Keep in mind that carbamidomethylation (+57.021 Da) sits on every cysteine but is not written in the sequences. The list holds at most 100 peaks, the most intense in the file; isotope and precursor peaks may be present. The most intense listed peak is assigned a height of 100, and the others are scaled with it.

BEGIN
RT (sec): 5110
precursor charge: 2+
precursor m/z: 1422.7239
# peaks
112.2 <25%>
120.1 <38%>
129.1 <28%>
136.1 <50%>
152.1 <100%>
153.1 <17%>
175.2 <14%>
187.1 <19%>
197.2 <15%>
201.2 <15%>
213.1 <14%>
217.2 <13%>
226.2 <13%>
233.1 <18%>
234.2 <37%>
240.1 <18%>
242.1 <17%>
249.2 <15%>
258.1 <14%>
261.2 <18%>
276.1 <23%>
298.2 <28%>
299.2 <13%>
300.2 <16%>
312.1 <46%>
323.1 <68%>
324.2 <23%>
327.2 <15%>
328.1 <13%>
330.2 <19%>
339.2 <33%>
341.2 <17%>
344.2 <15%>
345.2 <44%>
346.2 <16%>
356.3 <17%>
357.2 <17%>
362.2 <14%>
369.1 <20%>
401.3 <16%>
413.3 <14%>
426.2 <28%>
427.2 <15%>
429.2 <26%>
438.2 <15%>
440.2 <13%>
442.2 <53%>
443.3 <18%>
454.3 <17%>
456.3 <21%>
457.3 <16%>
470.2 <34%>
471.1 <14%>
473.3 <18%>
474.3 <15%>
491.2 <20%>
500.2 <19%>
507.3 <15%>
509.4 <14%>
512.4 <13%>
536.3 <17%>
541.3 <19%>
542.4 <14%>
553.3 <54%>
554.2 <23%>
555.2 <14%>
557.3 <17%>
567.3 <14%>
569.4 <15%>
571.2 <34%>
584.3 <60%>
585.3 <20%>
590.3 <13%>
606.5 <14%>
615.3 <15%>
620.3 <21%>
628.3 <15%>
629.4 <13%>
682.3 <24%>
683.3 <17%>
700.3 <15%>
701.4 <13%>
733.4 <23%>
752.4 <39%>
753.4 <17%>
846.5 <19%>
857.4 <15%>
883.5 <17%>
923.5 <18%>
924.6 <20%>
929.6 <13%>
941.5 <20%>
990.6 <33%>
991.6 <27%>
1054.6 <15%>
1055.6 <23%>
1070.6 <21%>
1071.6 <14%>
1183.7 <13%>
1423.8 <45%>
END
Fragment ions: 234.2 y2 +SK, 362.2 y3 +Q, 491.2 y4 +E, 620.3 y5 +E, 733.4 y6 +L, 846.5 y7 +L, 112.2 b1 +(-17.03)-Q, 323.1 b3 +PN, 470.2 b4 +F, 571.2 b5 +T, 700.3 b6 +E, 941.5 b8 +KL, 1070.6 b9 +E, 1183.7 b10 +L, 129.1 y1-H2O, 344.2 y3-H2O, 345.2 y3-NH3, 473.3 y4-H2O, 553.3 b5-H2O, 682.3 b6-H2O, 923.5 b8-H2O, 442.2 a4, 120.1 imm F, 471.1 b4 13C, 1071.6 b9 13C
Shortlist:
- (-17.03)-QPNFTEKLELPSLQDFGALLEEQSK [99%]
Modified residues: cyclisation to pyroglutamate on the N-terminus; Calculated monoisotopic mass: 2843.4229 Da; Explained intensity: 31%; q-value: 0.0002; Protein: Pyruvate dehydrogenase E1 component (aceE, P0AFG9); Location: 467-491; Species: Escherichia coli; Neutral mass: 2843.433 Da; Stretches of unproven order: P2-N3, K7-L8, P11-A18, S24-K25

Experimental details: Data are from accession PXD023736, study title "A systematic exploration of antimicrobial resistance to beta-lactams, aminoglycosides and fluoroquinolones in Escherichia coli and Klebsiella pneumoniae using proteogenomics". The sample originates from Escherichia coli. Sample conditions: material: cell pellet; medium: Mueller-Hinton II broth; time: overnight culture. The peptides result from digestion with trypsin. Peptides were fragmented with HCD and the spectra were recorded on Orbitrap Fusion Lumos. Fragments were measured at unit resolution, so match them within 0.5 m/z.